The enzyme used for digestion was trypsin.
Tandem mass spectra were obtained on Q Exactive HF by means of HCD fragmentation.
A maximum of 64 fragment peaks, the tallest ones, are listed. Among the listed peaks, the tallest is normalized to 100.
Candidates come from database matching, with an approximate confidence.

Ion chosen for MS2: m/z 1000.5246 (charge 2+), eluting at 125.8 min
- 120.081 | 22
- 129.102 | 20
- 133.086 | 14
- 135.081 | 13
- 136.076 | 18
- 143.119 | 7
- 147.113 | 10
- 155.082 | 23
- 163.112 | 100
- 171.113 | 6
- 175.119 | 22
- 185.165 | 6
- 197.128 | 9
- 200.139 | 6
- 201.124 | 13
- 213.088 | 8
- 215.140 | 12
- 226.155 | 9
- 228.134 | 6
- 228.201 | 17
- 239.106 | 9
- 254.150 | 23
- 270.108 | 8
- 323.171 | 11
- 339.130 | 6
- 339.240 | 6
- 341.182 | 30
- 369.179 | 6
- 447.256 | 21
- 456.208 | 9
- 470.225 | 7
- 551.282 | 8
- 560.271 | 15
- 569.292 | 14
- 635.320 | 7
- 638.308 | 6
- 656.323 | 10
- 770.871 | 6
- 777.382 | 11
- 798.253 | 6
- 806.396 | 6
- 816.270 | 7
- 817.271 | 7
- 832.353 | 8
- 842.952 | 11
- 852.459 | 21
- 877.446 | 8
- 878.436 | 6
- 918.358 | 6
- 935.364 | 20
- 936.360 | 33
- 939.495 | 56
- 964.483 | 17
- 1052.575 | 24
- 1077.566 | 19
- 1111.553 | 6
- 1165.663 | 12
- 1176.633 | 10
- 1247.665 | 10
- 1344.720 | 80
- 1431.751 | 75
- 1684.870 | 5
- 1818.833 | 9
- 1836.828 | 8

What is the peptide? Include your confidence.
* LSDPGVSPAVLSLEMLTDR - near certain, 99%

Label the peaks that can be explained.
175.119 -> y1, 201.124 -> b2, 254.150 -> internal PGV, 270.108 -> internal DPG, 341.182 -> internal PGVS, 369.179 -> internal DPGV, 470.225 -> b5, 551.282 -> b6-H2O, 569.292 -> b6, 635.320 -> y5, 638.308 -> b7-H2O, 656.323 -> b7, 806.396 -> b9-H2O, 842.952 -> y16++, 877.446 -> y7, 964.483 -> y8, 1077.566 -> y9, 1176.633 -> y10, 1247.665 -> y11, 1344.720 -> y12, 1431.751 -> y13

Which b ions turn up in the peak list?
b2, b5, b6 and b7.

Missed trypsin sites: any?
No missed cleavages.